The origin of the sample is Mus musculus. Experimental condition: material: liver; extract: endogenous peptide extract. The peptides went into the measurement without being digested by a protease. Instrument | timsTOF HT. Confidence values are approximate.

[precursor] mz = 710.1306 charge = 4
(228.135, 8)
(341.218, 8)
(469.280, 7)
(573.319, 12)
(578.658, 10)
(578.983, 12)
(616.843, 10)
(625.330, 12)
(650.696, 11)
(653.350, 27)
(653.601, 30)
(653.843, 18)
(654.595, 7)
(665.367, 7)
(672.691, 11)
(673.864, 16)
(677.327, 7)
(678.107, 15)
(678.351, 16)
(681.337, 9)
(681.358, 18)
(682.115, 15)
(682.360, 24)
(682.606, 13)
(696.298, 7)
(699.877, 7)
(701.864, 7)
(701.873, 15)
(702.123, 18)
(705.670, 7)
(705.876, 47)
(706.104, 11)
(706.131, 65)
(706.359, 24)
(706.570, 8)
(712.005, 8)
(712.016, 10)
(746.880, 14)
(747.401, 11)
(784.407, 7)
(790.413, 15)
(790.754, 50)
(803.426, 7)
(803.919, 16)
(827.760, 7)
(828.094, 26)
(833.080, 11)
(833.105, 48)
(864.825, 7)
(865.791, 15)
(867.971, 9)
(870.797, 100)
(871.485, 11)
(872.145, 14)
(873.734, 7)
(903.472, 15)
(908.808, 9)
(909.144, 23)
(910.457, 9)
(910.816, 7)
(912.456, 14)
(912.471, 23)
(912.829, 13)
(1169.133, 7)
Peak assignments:
mz,ion
573.319,y9(2+)
681.358,y11(2+) +SE
746.880,y12(2+) +M
803.426,y13(2+) +L
578.658,y14(3+) +K
747.401,y18(3+)
833.105,y20(3+) +QE
870.797,y21(3+) +L
653.350,y21(4+)
908.808,y22(3+) +N
228.135,b2 +LN
341.218,b3 +L
469.280,b4 +Q
616.843,b10(2+)
790.413,b20(3+)
705.876,prec-NH3(4+)
653.601,y21(4+)+i
706.131,prec-NH3(4+)+i
909.144,y22(3+)+i
Proposed peptide: LNLQEYQSKKLMSEHGVRVQRFF
Estimated probability: 0.99
Monoisotopic mass: 2836.4807 Da
Backbone bonds with an ion: 11 of 22
Protein: Succinate--CoA ligase [GDP-forming] subunit beta, mitochondrial (Suclg2, Q9Z2I8)
Order not fixed by the main ion series: Y6-K9, S13-E14, H15-Q20, R21-F23